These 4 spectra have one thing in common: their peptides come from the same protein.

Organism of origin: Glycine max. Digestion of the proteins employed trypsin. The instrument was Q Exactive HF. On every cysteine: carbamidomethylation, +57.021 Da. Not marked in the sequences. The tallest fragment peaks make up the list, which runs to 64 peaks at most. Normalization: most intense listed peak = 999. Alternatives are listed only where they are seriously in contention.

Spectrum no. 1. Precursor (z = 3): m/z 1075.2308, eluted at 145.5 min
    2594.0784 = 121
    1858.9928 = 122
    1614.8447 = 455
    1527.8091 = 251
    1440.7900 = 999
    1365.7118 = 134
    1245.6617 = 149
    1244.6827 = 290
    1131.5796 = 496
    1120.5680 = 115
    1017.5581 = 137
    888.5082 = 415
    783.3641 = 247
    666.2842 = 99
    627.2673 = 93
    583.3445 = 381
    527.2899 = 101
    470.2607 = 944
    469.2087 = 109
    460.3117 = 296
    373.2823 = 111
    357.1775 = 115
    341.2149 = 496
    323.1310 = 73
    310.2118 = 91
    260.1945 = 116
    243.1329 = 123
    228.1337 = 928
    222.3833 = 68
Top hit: NILEIGPENASQVMLSSPVLNEGELESLLK, 0.99
Matched peaks:
    2594.0784 = 121 n/a
    1858.9928 = 122 y17
    1614.8447 = 455 y15
    1527.8091 = 251 y14
    1440.7900 = 999 y13
    1365.7118 = 134 b13
    1245.6617 = 149 n/a
    1244.6827 = 290 y11
    1131.5796 = 496 y10
    1120.5680 = 115 b11-H2O
    1017.5581 = 137 y9
    888.5082 = 415 y8
    783.3641 = 247 n/a
    666.2842 = 99 n/a
    627.2673 = 93 n/a
    583.3445 = 381 b5
    527.2899 = 101 n/a
    470.2607 = 944 b4
    469.2087 = 109 n/a
    460.3117 = 296 y4
    373.2823 = 111 y3
    357.1775 = 115 internal LNE
    341.2149 = 496 b3
    323.1310 = 73 n/a
    310.2118 = 91 internal PVL
    260.1945 = 116 y2
    243.1329 = 123 internal LE
    228.1337 = 928 b2
    222.3833 = 68 n/a

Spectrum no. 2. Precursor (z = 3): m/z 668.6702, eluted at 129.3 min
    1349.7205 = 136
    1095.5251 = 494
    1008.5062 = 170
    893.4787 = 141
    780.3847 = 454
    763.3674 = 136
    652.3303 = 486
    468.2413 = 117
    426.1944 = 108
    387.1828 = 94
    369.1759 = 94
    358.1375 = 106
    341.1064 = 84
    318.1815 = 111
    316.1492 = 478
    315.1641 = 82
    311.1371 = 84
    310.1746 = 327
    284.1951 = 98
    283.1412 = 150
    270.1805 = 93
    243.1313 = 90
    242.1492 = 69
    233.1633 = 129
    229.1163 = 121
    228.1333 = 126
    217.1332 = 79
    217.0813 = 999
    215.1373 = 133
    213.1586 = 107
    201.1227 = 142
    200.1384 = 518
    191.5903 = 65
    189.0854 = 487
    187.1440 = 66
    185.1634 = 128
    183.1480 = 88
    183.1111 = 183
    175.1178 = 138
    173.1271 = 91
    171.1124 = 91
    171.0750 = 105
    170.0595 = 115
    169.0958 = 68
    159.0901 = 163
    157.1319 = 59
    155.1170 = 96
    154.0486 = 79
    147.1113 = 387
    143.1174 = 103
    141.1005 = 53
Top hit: SEVLGLFYSDLQNDLYK, 0.99
Matched peaks:
    1349.7205 = 136 n/a
    1095.5251 = 494 y9
    1008.5062 = 170 y8
    893.4787 = 141 y7
    780.3847 = 454 y6
    763.3674 = 136 y6-NH3
    652.3303 = 486 y5
    468.2413 = 117 b5-H2O
    426.1944 = 108 n/a
    387.1828 = 94 n/a
    369.1759 = 94 n/a
    358.1375 = 106 internal QND
    341.1064 = 84 n/a
    318.1815 = 111 internal GLF
    316.1492 = 478 b3
    315.1641 = 82 n/a
    311.1371 = 84 internal FY
    310.1746 = 327 y2
    284.1951 = 98 internal LGL
    283.1412 = 150 internal FY-CO
    270.1805 = 93 internal VLG
    243.1313 = 90 n/a
    242.1492 = 69 internal LQ
    233.1633 = 129 n/a
    229.1163 = 121 internal EV
    228.1333 = 126 n/a
    217.1332 = 79 n/a
    217.0813 = 999 b2
    215.1373 = 133 n/a
    213.1586 = 107 internal VL
    201.1227 = 142 internal EV-CO
    200.1384 = 518 n/a
    191.5903 = 65 n/a
    189.0854 = 487 a2
    187.1440 = 66 n/a
    185.1634 = 128 internal VL-CO
    183.1480 = 88 n/a
    183.1111 = 183 n/a
    175.1178 = 138 n/a
    173.1271 = 91 n/a
    171.1124 = 91 internal LG
    171.0750 = 105 n/a
    170.0595 = 115 n/a
    169.0958 = 68 n/a
    159.0901 = 163 n/a
    157.1319 = 59 n/a
    155.1170 = 96 n/a
    154.0486 = 79 n/a
    147.1113 = 387 y1
    143.1174 = 103 internal LG-CO
    141.1005 = 53 n/a

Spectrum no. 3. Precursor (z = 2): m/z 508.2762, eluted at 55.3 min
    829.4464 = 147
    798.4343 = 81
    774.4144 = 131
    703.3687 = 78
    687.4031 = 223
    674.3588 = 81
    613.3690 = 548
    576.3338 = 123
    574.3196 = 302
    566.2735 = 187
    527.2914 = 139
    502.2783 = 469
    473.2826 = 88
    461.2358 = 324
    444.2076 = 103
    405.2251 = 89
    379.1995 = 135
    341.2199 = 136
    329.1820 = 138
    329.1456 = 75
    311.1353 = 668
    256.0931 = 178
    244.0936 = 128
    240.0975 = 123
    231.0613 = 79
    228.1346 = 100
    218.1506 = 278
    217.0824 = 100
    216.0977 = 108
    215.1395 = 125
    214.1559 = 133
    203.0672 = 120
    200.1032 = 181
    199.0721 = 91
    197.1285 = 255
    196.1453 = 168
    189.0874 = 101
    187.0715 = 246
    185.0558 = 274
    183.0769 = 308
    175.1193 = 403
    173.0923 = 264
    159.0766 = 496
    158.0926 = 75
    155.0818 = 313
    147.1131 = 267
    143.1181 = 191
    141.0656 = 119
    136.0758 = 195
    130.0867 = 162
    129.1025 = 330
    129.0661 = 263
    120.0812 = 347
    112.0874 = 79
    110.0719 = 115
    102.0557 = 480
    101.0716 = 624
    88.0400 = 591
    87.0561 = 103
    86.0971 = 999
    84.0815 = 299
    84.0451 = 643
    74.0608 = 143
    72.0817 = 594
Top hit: EAQLLNEAK, 0.99
Matched peaks:
    829.4464 = 147 n/a
    798.4343 = 81 y7-NH3
    774.4144 = 131 n/a
    703.3687 = 78 n/a
    687.4031 = 223 y6
    674.3588 = 81 n/a
    613.3690 = 548 n/a
    576.3338 = 123 n/a
    574.3196 = 302 y5
    566.2735 = 187 n/a
    527.2914 = 139 n/a
    502.2783 = 469 n/a
    473.2826 = 88 n/a
    461.2358 = 324 y4
    444.2076 = 103 y4-NH3
    405.2251 = 89 n/a
    379.1995 = 135 n/a
    341.2199 = 136 internal LLN
    329.1820 = 138 y3-H2O
    329.1456 = 75 b3
    311.1353 = 668 b3-H2O
    256.0931 = 178 n/a
    244.0936 = 128 n/a
    240.0975 = 123 n/a
    231.0613 = 79 n/a
    228.1346 = 100 n/a
    218.1506 = 278 y2
    217.0824 = 100 n/a
    216.0977 = 108 n/a
    215.1395 = 125 n/a
    214.1559 = 133 n/a
    203.0672 = 120 n/a
    200.1032 = 181 n/a
    199.0721 = 91 n/a
    197.1285 = 255 n/a
    196.1453 = 168 n/a
    189.0874 = 101 n/a
    187.0715 = 246 n/a
    185.0558 = 274 n/a
    183.0769 = 308 b2-H2O
    175.1193 = 403 n/a
    173.0923 = 264 a2
    159.0766 = 496 n/a
    158.0926 = 75 n/a
    155.0818 = 313 n/a
    147.1131 = 267 y1
    143.1181 = 191 n/a
    141.0656 = 119 n/a
    136.0758 = 195 n/a
    130.0867 = 162 y1-NH3
    129.1025 = 330 y1-H2O
    129.0661 = 263 n/a
    120.0812 = 347 n/a
    112.0874 = 79 n/a
    110.0719 = 115 n/a
    102.0557 = 480 a1
    101.0716 = 624 Imm-Q
    88.0400 = 591 n/a
    87.0561 = 103 Imm-N
    86.0971 = 999 Imm-L/I
    84.0815 = 299 Imm-K-NH3
    84.0451 = 643 Imm-E-H2O
    74.0608 = 143 n/a
    72.0817 = 594 n/a

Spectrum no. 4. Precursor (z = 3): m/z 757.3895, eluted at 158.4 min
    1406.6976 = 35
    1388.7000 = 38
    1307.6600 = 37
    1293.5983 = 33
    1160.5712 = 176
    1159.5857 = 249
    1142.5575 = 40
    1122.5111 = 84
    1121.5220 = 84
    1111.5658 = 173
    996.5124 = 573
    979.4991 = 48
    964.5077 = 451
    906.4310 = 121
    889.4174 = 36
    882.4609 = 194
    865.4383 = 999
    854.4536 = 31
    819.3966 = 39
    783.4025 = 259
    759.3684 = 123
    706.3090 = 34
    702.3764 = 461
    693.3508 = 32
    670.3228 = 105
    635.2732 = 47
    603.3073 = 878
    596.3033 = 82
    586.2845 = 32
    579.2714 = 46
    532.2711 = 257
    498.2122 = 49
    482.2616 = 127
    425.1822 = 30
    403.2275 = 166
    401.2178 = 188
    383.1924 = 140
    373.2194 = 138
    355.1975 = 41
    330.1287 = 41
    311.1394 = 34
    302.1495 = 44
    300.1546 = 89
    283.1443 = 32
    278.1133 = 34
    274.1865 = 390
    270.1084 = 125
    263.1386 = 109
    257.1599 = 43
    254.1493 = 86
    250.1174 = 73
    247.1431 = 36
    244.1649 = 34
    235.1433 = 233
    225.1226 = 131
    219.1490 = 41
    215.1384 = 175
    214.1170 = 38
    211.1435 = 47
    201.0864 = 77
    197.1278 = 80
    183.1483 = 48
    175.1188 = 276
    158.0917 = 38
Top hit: FPGVPGDLVNYFVYVAEEVR, 0.99
Matched peaks:
    1406.6976 = 35 n/a
    1388.7000 = 38 n/a
    1307.6600 = 37 n/a
    1293.5983 = 33 n/a
    1160.5712 = 176 n/a
    1159.5857 = 249 b11
    1142.5575 = 40 b11-NH3
    1122.5111 = 84 n/a
    1121.5220 = 84 n/a
    1111.5658 = 173 y9
    996.5124 = 573 b10
    979.4991 = 48 n/a
    964.5077 = 451 y8
    906.4310 = 121 n/a
    889.4174 = 36 n/a
    882.4609 = 194 n/a
    865.4383 = 999 y7
    854.4536 = 31 n/a
    819.3966 = 39 n/a
    783.4025 = 259 b8
    759.3684 = 123 n/a
    706.3090 = 34 n/a
    702.3764 = 461 y6
    693.3508 = 32 n/a
    670.3228 = 105 b7
    635.2732 = 47 n/a
    603.3073 = 878 y5
    596.3033 = 82 internal PGDLVN
    586.2845 = 32 y5-NH3
    579.2714 = 46 n/a
    532.2711 = 257 y4
    498.2122 = 49 n/a
    482.2616 = 127 internal PGDLV
    425.1822 = 30 internal NYF
    403.2275 = 166 y3
    401.2178 = 188 b4
    383.1924 = 140 internal PGDL
    373.2194 = 138 a4
    355.1975 = 41 n/a
    330.1287 = 41 internal AEE
    311.1394 = 34 internal YF
    302.1495 = 44 b3
    300.1546 = 89 n/a
    283.1443 = 32 internal YF-CO
    278.1133 = 34 internal NY
    274.1865 = 390 y2
    270.1084 = 125 internal PGD
    263.1386 = 109 internal VY
    257.1599 = 43 y2-NH3
    254.1493 = 86 internal PGV
    250.1174 = 73 internal NY-CO
    247.1431 = 36 internal FV
    244.1649 = 34 n/a
    235.1433 = 233 internal VY-CO
    225.1226 = 131 n/a
    219.1490 = 41 internal FV-CO
    215.1384 = 175 n/a
    214.1170 = 38 internal VN
    211.1435 = 47 n/a
    201.0864 = 77 internal AE
    197.1278 = 80 internal VP
    183.1483 = 48 n/a
    175.1188 = 276 y1
    158.0917 = 38 y1-NH3
Apparently also in the isolation window: ELGVPIVMHDYLTGGFTANTSLAHYCR, charge 4, m/z 756.37; its peaks: b3 300.1546, y3 498.2122, y4 635.2732, y5 706.3090, y6 819.3966, y11 1293.5983

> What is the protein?
glutamate synthase (ferredoxin) (LOC548016, I1N8S9).